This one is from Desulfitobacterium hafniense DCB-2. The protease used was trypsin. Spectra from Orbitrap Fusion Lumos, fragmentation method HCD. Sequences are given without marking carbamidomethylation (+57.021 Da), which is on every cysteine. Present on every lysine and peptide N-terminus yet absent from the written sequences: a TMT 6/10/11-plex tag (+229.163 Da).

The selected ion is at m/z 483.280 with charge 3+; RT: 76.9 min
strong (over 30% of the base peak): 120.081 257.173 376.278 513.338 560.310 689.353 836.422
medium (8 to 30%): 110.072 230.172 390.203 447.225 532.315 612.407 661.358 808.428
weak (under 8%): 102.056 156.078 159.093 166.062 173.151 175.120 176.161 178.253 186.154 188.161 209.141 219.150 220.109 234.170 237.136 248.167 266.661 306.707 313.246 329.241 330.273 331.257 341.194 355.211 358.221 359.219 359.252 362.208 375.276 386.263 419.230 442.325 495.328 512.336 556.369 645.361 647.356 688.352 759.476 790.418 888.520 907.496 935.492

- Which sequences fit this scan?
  {"CGLEFVHK": 0.99}

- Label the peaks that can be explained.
  376.278 → y1+ +K
513.338 → y2+ +H
257.173 → y2++
612.407 → y3+ +V
306.707 → y3++
759.476 → y4+ +F
888.520 → y5+ +E
390.203 → b1+ +C
447.225 → b2+ +G
560.310 → b3+ +L
689.353 → b4+ +E
836.422 → b5+ +F
935.492 → b6+ +V
359.252 → y1-NH3+
495.328 → y2-H2O+
362.208 → a1+
419.230 → a2+
532.315 → a3+
661.358 → a4+
808.428 → a5+
907.496 → a6+
209.141 → int. VH-CO
237.136 → int. VH
102.056 → imm. E
110.072 → imm. H
120.081 → imm. F
230.172 → intact tag

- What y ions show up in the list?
  y1, y2, y3, y4 and y5.

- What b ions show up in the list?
  b1, b2, b3, b4, b5 and b6.

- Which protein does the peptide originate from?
  Cytoplasmic chaperone TorD family protein (Dhaf_0126, B8FZB2), residues 125 to 132.

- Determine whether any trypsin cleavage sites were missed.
  Zero.